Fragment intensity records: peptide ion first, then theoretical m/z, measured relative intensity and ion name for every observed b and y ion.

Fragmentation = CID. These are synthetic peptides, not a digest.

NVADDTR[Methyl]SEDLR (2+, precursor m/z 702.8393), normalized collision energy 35
288.203 75 y_2
403.230 2 y_3
445.738 19 y_7++
503.252 7 y_8++
560.765 1 y_9++
619.305 2 y_5
645.818 2 y_11++
890.469 2 y_7
1002.449 3 b_9
1117.476 100 b_10
1120.523 1 y_9
1230.560 2 b_11

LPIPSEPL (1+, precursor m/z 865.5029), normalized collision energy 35
324.228 5 b_3
358.197 3 y_3
508.313 3 b_5
542.282 100 y_5
637.356 84 b_6
655.366 9 y_6
734.408 1 b_7
752.419 4 y_7

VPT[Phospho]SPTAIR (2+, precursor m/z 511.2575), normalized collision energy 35
175.119 3 y_1
197.128 6 b_2
279.174 11 y_5++
288.203 2 y_2
359.240 2 y_3
378.142 10 b_3
413.197 18 y_7++
460.288 4 y_4
461.723 100 y_8++
465.174 6 b_4
557.341 21 y_5
644.373 18 y_6
825.387 5 y_7
847.396 1 b_8
922.439 2 y_8

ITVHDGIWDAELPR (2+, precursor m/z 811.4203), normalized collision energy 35
272.172 10 y_2
385.256 15 y_3
451.266 11 b_4
514.298 6 y_4
566.293 22 b_5
585.336 48 y_5
586.291 8 y_10++
623.315 8 b_6
654.820 100 y_11++
700.362 20 y_6
704.354 45 y_12++
724.364 5 b_13++
736.399 33 b_7
754.878 16 y_13++
886.442 69 y_7
922.478 9 b_8
999.526 11 y_8
1037.505 34 b_9
1056.547 67 y_9
1108.542 5 b_10
1171.574 65 y_10
1237.585 19 b_11
1308.633 16 y_11
1350.669 17 b_12
1407.702 4 y_12
1447.722 1 b_13

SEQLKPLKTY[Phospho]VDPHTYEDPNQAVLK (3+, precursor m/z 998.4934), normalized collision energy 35
345.140 3 b_3
359.265 1 y_3
430.302 2 y_4
458.225 4 b_4
672.404 1 y_6
683.372 1 b_6
707.852 7 y_12++
741.866 5 b_12++
756.378 90 y_13++
769.457 46 y_7
796.456 3 b_7
813.892 1 y_14++
858.921 9 b_14++
884.484 9 y_8
909.445 5 b_15++
924.551 2 b_8
1013.526 6 y_9
1025.599 2 b_9
1055.498 5 b_17++
1113.012 29 b_18++
1156.054 2 y_19++
1176.589 13 y_10
1204.580 5 y_20++
1218.560 1 b_20++
1268.629 3 b_10
1277.637 21 y_11
1282.589 1 b_21++
1318.107 2 b_22++
1367.697 5 b_11
1414.696 2 y_12
1424.184 1 b_24++
1482.724 100 b_12
1511.749 4 y_13

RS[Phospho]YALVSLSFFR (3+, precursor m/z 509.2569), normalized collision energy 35
175.119 3 y_1
235.132 1 y_3++
244.089 8 b_3++
278.648 3 y_4++
279.607 3 b_4++
322.187 19 y_2
324.107 3 b_2
335.190 8 y_5++
336.149 3 b_5++
378.706 26 y_6++
385.683 26 b_6++
428.240 20 y_7++
429.199 35 b_7++
469.256 52 y_3
485.742 24 b_8++
487.170 17 b_3
520.300 13 y_9++
529.258 51 b_9++
556.288 100 y_4
558.207 11 b_4
601.832 1 y_10++
602.792 6 b_10++
669.372 18 y_5
671.291 35 b_5
676.326 2 b_11++
685.331 6 y_11++
756.404 31 y_6
770.360 30 b_6
855.472 1 y_7
857.392 8 b_7

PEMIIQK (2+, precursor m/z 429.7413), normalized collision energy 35
147.113 13 y_1
227.103 36 b_2
251.173 7 y_4++
275.171 9 y_2
316.694 8 y_5++
358.143 26 b_3
381.215 4 y_6++
388.255 21 y_3
471.227 14 b_4
501.340 20 y_4
584.311 12 b_5
632.380 100 y_5
712.370 14 b_6
761.423 28 y_6

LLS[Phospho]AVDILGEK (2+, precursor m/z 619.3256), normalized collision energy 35
227.175 40 b_2
276.155 6 y_2
280.176 4 y_5++
333.177 29 y_3
387.224 3 y_7++
394.174 13 b_3
446.261 36 y_4
465.211 5 b_4
506.242 27 y_9++
559.345 30 y_5
562.784 71 y_10++
564.279 14 b_5
674.372 89 y_6
679.306 11 b_6
773.440 43 y_7
792.390 5 b_7
844.477 25 y_8
905.474 2 b_8
962.496 3 b_9
1011.476 100 y_9
1091.538 6 b_10
1124.560 3 y_10

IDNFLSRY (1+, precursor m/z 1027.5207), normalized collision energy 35
343.161 3 b_3
425.214 1 y_3
490.230 4 b_4
538.298 2 y_4
603.314 3 b_5
685.367 100 y_5
690.346 1 b_6
799.410 4 y_6
846.447 16 b_7

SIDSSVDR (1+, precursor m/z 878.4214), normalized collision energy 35
476.246 2 y_4
563.278 100 y_5
589.283 1 b_6
678.305 3 y_6

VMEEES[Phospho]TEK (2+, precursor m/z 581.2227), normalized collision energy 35
231.116 36 b_2
276.155 3 y_2
337.126 5 y_5++
360.159 20 b_3
377.203 9 y_3
401.647 4 y_6++
466.168 18 y_7++
489.201 30 b_4
544.201 51 y_4
618.244 12 b_5
673.244 14 y_5
785.242 26 b_6
802.287 25 y_6
886.290 6 b_7
931.329 100 y_7
1015.333 4 b_8
1062.370 7 y_8

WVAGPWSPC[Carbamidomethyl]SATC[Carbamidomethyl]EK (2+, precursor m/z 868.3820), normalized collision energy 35
286.155 4 b_2
357.192 5 b_3
414.214 4 b_4
436.186 8 y_3
511.266 3 b_5
537.234 9 y_4
608.271 4 y_5
661.779 30 y_11++
690.290 29 y_12++
695.303 7 y_6
697.346 10 b_6
725.808 81 y_13++
775.342 6 y_14++
784.378 12 b_7
855.333 3 y_7
952.386 100 y_8
1039.418 50 y_9
1041.461 3 b_9
1128.493 1 b_10
1199.530 5 b_11
1225.498 6 y_10
1300.578 3 b_12
1322.550 37 y_11
1379.572 30 y_12
1450.609 28 y_13
1460.609 2 b_13
1589.651 4 b_14

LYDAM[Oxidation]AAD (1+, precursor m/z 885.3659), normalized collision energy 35
392.182 1 b_3
423.154 5 y_4
463.219 2 b_4
494.192 3 y_5
609.218 6 y_6
610.254 18 b_5
681.291 38 b_6
752.328 100 b_7

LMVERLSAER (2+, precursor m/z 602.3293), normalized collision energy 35
175.119 17 y_1
245.132 16 b_2
304.162 3 y_2
315.176 2 b_5++
344.200 4 b_3
366.212 69 y_6++
371.718 2 b_6++
375.199 9 y_3
430.733 4 y_7++
462.231 26 y_4
473.243 4 b_4
480.267 8 y_8++
515.273 2 b_9++
545.787 11 y_9++
575.315 42 y_5
629.344 16 b_5
731.416 2 y_6
742.428 8 b_6
829.460 11 b_7
860.458 1 y_7
900.497 25 b_8
959.527 3 y_8
1029.540 100 b_9